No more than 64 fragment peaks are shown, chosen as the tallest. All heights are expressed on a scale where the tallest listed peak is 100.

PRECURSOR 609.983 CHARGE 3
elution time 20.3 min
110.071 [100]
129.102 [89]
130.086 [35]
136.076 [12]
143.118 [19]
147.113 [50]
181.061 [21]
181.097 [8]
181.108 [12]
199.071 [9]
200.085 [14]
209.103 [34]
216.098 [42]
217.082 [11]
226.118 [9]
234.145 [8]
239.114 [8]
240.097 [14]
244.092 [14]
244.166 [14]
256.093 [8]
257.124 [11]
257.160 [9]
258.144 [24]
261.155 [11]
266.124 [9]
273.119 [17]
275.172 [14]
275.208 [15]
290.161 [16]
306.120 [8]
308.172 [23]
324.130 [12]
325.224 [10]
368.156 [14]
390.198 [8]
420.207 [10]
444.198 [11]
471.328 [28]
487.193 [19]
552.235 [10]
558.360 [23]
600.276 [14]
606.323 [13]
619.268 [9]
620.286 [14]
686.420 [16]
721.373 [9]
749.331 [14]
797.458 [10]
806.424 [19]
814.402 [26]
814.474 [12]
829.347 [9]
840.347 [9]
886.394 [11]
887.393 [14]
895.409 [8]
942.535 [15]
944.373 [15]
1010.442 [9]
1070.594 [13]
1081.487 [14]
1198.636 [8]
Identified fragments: 129.10 = y1-H2O+, 147.11 = y1+, 216.10 = b2+, 130.09 = y1-NH3+, 471.33 = y4+, 558.36 = y5+, 806.42 = y14++, 273.12 = b3+, 686.42 = y6+, 942.54 = y8+, 275.21 = y2+, 1070.59 = y9+, 814.47 = y7+, 325.22 = int(PVK), 797.46 = y7-NH3+, 721.37 = y12++, 199.07 = b2-NH3+, 256.09 = b3-NH3+
Possible identities:
  SQGLNEQQQQQSPVKK via the M+1 peak [0.90]
Mods: none
Chemical formula: C75H127N25O28
Theoretical neutral mass: 1825.9282 Da
Explained intensity: 38%
Protein match: Uncharacterized protein C8orf88 (C8orf88, P0DMB2)
Order not shown by the fragments: S1-Q2, N5-Q7, P13-V14

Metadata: Source organism: Homo sapiens. Sample conditions: clinical group: histologically normal; time: adult; material: testis; extract: basic reversed-phase peptide fractionation; method: basic reversed-phase fractionation, LTQ Orbitrap Elite; fraction: 13. MS/MS fragmentation: HCD.